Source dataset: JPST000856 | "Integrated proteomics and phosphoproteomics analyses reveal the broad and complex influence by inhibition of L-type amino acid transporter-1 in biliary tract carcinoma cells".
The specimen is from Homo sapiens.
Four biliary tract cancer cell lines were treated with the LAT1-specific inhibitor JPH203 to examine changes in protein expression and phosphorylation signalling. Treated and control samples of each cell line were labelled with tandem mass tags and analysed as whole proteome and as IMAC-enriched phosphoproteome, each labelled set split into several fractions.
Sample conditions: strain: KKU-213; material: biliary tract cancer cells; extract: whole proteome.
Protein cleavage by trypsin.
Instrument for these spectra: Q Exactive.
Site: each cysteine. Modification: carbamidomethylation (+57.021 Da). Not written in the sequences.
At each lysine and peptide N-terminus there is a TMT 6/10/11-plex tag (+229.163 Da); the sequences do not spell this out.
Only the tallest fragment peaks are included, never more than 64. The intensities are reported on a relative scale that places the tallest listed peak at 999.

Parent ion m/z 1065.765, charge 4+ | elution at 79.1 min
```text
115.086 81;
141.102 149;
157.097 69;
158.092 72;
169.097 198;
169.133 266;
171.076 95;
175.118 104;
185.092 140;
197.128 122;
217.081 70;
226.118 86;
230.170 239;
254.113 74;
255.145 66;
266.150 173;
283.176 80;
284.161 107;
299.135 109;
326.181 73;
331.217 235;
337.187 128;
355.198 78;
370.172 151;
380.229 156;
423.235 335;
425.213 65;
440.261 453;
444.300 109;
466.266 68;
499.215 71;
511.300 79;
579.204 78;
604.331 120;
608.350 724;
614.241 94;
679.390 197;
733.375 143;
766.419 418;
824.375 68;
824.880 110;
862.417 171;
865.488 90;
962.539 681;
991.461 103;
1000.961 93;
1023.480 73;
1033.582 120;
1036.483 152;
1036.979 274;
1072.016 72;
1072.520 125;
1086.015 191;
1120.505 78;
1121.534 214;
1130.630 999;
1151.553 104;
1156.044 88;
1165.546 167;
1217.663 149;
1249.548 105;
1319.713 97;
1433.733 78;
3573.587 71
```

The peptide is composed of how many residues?
Length: 39 residues.

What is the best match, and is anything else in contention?
TLCEEEEEGQGRPQQAVASPSNAEDTSPAPVSAPAPPAR, 99%

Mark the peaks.
int PA-CO 141.102 | int SP-CO 157.097 | y(1)-NH3 158.092 | int PA 169.097 | int PV-CO 169.133 | y(1) 175.118 | int SP 185.092 | int PV 197.128 | int DT 217.081 | int PQ 226.118 | tag ion 230.170 | int PAP 266.150 | int PVS 284.161 | int PSN 299.135 | y(3)-NH3 326.181 | b(1) 331.217 | int APAP 337.187 | int VASP 355.198 | int PSNA 370.172 | y(4)-NH3 423.235 | int PQQA 425.213 | y(4) 440.261 | b(2) 444.300 | int PSNAE 499.215 | y(5) 511.300 | b(3) 604.331 | y(6) 608.350 | int PSNAED 614.241 | y(7) 679.390 | b(4) 733.375 | y(8) 766.419 | b(12)++ 824.375 | b(12)++ M+1 824.880 | b(5) 862.417 | y(9) 865.488 | y(10) 962.539 | b(6) 991.461 | b(15)++ 1000.961 | y(11) 1033.582 | b(16)++ 1036.483 | b(16)++ M+1 1036.979 | b(17)++ 1086.015 | b(7) 1120.505 | b(18)++ 1121.534 | y(12) 1130.630 | b(19)-H2O++ 1156.044 | y(13) 1217.663 | b(8) 1249.548 | y(15) 1433.733

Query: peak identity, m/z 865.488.
At m/z 865.488 the ion is y(9), which denotes the last 9 residues (VSAPAPPAR), charge 1+.

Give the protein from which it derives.
EH domain-binding protein 1-like protein 1 (EHBP1L1, Q8N3D4), residues 219 to 257.

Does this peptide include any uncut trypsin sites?
No, none.

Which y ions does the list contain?
y1, y4, y5, y6, y7, y8, y9, y10, y11, y12, y13 and y15.